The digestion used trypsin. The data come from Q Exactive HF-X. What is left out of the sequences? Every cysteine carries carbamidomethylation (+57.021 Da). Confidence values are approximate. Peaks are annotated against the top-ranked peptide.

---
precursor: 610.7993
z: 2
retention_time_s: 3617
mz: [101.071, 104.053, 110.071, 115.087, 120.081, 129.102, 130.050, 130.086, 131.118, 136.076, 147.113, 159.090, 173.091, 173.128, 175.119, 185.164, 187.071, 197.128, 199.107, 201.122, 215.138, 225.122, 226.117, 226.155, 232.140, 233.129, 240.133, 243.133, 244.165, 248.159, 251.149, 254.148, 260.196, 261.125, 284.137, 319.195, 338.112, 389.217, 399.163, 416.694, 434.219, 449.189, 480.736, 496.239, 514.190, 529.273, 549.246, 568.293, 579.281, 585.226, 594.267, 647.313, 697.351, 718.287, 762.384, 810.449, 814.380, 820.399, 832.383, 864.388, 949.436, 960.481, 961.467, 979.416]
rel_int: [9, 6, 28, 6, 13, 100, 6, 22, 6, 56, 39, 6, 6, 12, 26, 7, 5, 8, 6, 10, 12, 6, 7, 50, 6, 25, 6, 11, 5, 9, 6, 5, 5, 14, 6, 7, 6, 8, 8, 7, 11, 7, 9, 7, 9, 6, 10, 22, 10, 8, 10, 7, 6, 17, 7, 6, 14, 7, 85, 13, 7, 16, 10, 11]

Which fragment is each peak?
147.113 (y1 +K); 248.159 (y2 +T); 319.195 (y3 +A); 434.219 (y4 +D); 549.246 (y5 +D); 832.383 (y7 +PW); 416.694 (y7^2+); 960.481 (y8 +K); 480.736 (y8^2+); 529.273 (y9^2+ +P); 261.125 (b2 +YP); 389.217 (b3 +K); 129.102 (y1-18); 130.086 (y1-17); 814.380 (y7-18); 233.129 (a2); 399.163 (PWD internal); 514.190 (PWDD internal); 585.226 (PWDDA internal); 136.076 (imm Y); 159.090 (imm W)

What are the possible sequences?
1. YPKPWDDATK, probability 99%